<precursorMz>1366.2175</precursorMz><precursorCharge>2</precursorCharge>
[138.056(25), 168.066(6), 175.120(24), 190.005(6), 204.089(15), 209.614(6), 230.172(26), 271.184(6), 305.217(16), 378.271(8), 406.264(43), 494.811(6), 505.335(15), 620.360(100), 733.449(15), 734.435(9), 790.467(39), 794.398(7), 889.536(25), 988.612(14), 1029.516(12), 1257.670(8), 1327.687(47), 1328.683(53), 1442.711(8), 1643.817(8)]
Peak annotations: {"y1+": 175.120, "cleaved tag": 305.217, "a1+": 378.271, "b1+": 406.264, "b2+": 505.335, "b3+": 620.360, "b4+": 733.449, "b5+": 790.467, "b6+": 889.536, "b7+": 988.612, "y9+": 1029.516, "y12+": 1327.687, "y12+ isotope": 1328.683, "y13+": 1442.711}
Candidate: [TMTpro]-TVDIGVVTAEDALNYGFSGVMLR
Posterior probability: 90%
Mods: a TMTpro tag on the N-terminus | Elemental formula: C115[13C]7H196N28[15N]2O38S | Calculated mass: 2730.4223 Da | Precursor mass error: -0.7 ppm | Intensity explained: 77% | Bond coverage: 11 of 22 | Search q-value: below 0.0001 | Protein match: NADH dehydrogenase [ubiquinone] iron-sulfur protein 2, mitochondrial (Ndufs2, Q91WD5) | Species: Mus musculus | Measured neutral mass: 2730.420 Da

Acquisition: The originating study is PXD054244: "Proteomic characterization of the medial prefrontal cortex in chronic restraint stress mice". Organism: Mus musculus. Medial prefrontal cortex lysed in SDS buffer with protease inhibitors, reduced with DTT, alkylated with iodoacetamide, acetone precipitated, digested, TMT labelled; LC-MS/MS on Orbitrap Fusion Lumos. Recorded for this sample: material: medial prefrontal cortex. Peptides were produced with trypsin as the protease. Acquisition was done on Orbitrap Fusion Lumos.